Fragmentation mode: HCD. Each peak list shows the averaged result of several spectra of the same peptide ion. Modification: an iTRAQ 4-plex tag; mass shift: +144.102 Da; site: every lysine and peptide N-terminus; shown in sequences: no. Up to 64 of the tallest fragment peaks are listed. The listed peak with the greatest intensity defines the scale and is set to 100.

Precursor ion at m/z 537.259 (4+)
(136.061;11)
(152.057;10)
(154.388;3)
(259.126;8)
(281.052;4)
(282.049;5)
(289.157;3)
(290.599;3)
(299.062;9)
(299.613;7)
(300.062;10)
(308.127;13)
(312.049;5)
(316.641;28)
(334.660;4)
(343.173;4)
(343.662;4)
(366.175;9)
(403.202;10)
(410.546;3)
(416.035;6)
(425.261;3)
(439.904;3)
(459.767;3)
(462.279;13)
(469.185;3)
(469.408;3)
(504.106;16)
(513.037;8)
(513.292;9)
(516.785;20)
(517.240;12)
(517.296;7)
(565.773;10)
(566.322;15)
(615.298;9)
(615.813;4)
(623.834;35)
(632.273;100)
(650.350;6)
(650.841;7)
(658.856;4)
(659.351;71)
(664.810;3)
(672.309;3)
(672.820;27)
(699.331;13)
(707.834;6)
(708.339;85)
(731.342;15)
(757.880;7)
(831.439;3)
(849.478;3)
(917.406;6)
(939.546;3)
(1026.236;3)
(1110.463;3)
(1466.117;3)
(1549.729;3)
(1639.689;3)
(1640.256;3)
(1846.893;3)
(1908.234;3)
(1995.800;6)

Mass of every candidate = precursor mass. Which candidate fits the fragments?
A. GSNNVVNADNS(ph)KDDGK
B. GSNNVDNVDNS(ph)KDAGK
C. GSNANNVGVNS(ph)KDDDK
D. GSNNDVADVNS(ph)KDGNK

It's D: GSNNDVADVNS(ph)KDGNK. Matched ions (b and y): 3 for A, 5 for B, 2 for C and 15 for D.

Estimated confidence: very strong, 99%
Matched peaks:
| m/z | ion |
|---|---|
| 282.049 | int(NS(ph)) |
| 289.157 | b2+ |
| 403.202 | b3+ |
| 410.546 | y8+++ |
| 425.261 | y5++ |
| 459.767 | y6-H3PO4++ |
| 462.279 | y3+ |
| 516.785 | y7-H3PO4++ |
| 517.240 | b4+ |
| 517.296 | y7-H3PO4++ isotope |
| 565.773 | y7++ |
| 566.322 | y8-H3PO4++ |
| 615.298 | y8++ |
| 623.834 | y9-H3PO4++ |
| 632.273 | b5+ |
| 659.351 | y10-H3PO4++ |
| 672.820 | y9++ |
| 699.331 | y10-H2O++ |
| 708.339 | y10++ |
| 731.342 | b6+ |
| 757.880 | y11++ |
| 849.478 | y5+ |
| 917.406 | b8+ |
| 1846.893 | y15-H3PO4+ |